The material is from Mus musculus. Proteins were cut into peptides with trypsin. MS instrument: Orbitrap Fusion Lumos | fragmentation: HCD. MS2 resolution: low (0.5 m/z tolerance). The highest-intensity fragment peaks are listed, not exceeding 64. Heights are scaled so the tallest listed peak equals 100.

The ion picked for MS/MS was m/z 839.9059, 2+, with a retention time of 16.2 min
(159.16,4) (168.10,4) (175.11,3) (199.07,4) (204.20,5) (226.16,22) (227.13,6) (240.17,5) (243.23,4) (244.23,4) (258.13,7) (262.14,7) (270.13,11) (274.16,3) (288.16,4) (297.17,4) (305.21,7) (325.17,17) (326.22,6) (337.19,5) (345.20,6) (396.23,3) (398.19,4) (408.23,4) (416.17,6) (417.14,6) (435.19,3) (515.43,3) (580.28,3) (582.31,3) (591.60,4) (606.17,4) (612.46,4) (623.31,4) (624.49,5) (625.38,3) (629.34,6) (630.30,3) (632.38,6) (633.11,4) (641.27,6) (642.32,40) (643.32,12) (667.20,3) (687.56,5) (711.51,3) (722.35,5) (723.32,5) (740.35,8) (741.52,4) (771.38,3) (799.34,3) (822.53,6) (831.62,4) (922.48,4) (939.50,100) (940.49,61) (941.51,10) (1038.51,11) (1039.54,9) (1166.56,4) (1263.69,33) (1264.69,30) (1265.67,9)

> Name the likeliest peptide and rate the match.
ASEQPQVPAEPGPESR
How sure: 99%

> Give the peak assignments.
159.16: b2 | 175.11: y1 | 244.23: y2-H2O | 262.14: y2 | 270.13: b3-H2O | 288.16: b3 | 398.19: b4-H2O | 416.17: b4 | 623.31: b6-H2O | 632.38: y12++ | 641.27: b6 | 642.32: y6 | 643.32: y6 isotope | 722.35: b7-H2O | 740.35: b7 | 741.52: b7 isotope | 771.38: y7 | 922.48: y9-NH3 | 939.50: y9 | 940.49: y9 isotope | 1038.51: y10 | 1039.54: y10 isotope | 1166.56: y11 | 1263.69: y12 | 1264.69: y12 isotope

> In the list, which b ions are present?
b2, b3, b4, b6 and b7.

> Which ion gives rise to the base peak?
m/z 939.50 is y9: the last 9 residues (PAEPGPESR), charge 1+.